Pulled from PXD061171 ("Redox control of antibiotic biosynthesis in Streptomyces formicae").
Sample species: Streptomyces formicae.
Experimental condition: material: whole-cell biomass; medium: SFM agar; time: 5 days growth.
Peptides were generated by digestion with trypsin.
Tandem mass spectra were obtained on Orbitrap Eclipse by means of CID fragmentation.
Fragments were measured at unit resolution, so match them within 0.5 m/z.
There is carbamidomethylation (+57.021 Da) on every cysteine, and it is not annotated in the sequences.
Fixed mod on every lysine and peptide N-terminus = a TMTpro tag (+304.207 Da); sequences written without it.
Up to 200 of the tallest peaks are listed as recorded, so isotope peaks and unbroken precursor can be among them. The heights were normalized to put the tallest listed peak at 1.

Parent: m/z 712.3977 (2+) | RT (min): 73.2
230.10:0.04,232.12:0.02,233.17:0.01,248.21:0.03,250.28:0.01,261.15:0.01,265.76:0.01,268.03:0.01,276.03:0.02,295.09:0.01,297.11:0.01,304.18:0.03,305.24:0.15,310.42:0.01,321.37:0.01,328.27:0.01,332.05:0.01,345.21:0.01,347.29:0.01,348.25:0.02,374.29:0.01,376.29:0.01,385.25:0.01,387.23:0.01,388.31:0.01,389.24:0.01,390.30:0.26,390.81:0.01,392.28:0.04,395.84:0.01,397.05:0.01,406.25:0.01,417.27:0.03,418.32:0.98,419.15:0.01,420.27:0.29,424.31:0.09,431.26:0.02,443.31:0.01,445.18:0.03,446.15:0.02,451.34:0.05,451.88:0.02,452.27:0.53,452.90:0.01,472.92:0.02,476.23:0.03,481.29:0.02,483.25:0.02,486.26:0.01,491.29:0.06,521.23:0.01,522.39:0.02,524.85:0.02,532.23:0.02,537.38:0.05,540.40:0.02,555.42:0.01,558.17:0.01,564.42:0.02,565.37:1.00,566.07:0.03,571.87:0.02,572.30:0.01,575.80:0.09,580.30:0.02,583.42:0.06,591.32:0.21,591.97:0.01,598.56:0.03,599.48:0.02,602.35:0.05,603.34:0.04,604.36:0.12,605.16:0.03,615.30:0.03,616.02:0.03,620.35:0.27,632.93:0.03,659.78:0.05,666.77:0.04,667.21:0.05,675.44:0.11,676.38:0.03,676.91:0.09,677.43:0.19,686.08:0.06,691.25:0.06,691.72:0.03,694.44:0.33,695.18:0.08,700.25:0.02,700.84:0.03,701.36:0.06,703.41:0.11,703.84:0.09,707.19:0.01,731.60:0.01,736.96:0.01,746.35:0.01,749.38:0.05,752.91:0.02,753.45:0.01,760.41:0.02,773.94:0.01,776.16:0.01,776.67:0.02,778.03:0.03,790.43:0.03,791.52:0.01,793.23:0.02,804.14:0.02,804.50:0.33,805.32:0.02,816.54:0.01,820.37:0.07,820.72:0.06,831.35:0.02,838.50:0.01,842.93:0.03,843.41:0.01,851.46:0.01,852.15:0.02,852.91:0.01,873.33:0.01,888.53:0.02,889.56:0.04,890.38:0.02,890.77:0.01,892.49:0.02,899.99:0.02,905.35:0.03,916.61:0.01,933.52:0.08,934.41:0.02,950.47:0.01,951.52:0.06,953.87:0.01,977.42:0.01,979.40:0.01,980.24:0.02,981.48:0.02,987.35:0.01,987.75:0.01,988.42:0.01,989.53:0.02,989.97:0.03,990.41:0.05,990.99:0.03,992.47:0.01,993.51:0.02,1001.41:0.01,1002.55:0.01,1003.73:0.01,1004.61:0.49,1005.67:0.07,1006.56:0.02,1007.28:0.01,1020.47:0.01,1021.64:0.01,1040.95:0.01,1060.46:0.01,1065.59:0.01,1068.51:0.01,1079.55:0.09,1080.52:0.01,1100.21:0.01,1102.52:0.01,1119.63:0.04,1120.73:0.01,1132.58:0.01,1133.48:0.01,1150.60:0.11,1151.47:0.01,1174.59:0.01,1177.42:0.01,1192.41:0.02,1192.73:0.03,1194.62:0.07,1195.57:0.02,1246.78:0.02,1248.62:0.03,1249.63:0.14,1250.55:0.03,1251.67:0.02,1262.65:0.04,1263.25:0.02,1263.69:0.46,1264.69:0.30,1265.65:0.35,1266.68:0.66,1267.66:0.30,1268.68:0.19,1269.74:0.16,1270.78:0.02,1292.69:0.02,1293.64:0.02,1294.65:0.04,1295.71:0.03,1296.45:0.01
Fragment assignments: 620.35 y5 | 749.38 y6 | 820.37 y7 | 933.52 y8 | 1004.61 y9 | 420.27 b1 | 491.29 b2 | 604.36 b3 | 675.44 b4 | 804.50 b5 | 951.52 b6 | 1079.55 b7 | 1150.60 b8 | 1249.63 b9 | 602.35 y5-H2O | 392.28 a1 | 703.41 parent-H2O^2 | 676.38 b4+i | 805.32 b5+i | 934.41 y8+i | 1005.67 y9+i | 1080.52 b7+i | 1151.47 b8+i | 1250.55 b9+i
Candidates:
#1 DALAEFQAVR	very strong
Mods: only the fixed ones
Chemical formula: C57[13C]7H103N15[15N]2O19
Monoisotopic mass: 1422.7792 Da
Mass error: +1.2 ppm
Bonds covered: 9 of 9
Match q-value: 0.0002
Protein match: Tryptophan halogenase (KY5_7454, A0A291QLN3)
Observed mass: 1422.781 Da